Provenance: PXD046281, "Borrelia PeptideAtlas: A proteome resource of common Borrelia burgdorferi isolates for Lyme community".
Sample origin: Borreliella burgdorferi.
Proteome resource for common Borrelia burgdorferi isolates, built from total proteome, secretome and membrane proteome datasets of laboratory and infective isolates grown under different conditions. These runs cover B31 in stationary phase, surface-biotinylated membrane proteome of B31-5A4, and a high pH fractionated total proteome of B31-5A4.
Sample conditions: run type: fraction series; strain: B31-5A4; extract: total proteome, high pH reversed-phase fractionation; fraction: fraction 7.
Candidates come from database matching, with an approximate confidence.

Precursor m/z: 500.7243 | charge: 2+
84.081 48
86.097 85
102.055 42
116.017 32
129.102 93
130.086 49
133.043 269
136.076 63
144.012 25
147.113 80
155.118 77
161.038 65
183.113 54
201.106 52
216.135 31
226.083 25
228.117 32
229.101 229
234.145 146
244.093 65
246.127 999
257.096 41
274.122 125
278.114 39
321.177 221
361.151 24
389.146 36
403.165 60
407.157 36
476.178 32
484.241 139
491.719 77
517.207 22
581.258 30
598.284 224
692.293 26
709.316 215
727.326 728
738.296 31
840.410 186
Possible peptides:
#1 C(cam)LENYSSK (99%)
Calculated mass: 999.4331 Da
Intensity explained: 85%
Bond coverage: 7 of 7
Observed mass: 999.434 Da
Order taken from the database: none
Fragment annotation: y1 at 147.113 | y2 at 234.145 | y3 at 321.177 | y4 at 484.241 | y5 at 598.284 | y6 at 727.326 | y7 at 840.410 | b2 at 274.122 | b3 at 403.165 | b4 at 517.207 | y1-H2O at 129.102 | y1-NH3 at 130.086 | y2-H2O at 216.135 | y5-NH3 at 581.258 | y6-H2O at 709.316 | a1 at 133.043 | a2 at 246.127 | prec-H2O++ at 491.719 | internal EN-H2O at 226.083 | internal EN at 244.093 | internal NY at 278.114 | internal ENY-H2O at 389.146 | internal ENY at 407.157 | immonium K-NH3 at 84.081 | immonium L/I at 86.097 | immonium E at 102.055 | immonium Y at 136.076